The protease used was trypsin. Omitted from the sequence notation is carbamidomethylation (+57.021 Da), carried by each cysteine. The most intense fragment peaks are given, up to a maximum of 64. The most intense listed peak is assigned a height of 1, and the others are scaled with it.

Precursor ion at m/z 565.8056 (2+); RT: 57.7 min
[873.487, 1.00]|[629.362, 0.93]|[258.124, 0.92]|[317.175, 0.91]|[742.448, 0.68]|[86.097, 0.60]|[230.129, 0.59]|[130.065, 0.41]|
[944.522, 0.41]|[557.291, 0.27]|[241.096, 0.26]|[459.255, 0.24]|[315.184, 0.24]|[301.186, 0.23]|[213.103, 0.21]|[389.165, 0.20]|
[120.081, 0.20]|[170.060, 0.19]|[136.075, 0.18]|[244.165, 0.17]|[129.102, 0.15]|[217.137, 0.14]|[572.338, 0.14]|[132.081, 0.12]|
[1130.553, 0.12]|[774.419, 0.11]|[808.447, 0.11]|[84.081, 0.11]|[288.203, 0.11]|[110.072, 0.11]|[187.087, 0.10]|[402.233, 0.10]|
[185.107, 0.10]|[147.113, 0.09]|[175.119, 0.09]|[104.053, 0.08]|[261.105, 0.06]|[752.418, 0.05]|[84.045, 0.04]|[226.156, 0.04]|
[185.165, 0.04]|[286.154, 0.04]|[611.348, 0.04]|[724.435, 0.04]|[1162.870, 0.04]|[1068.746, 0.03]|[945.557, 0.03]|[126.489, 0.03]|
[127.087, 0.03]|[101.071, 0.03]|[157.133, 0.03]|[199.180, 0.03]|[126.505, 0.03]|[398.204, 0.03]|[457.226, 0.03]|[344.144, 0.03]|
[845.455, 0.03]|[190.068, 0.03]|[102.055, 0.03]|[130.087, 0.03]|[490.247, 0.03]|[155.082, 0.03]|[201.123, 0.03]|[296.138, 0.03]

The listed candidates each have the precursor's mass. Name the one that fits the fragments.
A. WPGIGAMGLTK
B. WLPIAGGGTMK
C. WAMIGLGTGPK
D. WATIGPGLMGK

The answer is C, WAMIGLGTGPK.

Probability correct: 0.99
Explained peaks:
84.081 immonium K-NH3
86.097 immonium L/I
104.053 immonium M
127.087 internal GP-CO
129.102 y1-H2O
130.087 y1-NH3
147.113 y1
155.082 internal GP
226.156 y2-H2O
230.129 y5++
244.165 y2
258.124 b2
301.186 y3
315.184 y7++
389.165 b3
402.233 y4
459.255 y5
557.291 precursor-NH3++
572.338 y6
611.348 y7-H2O
629.362 y7
724.435 y8-H2O
742.448 y8
873.487 y9
944.522 y10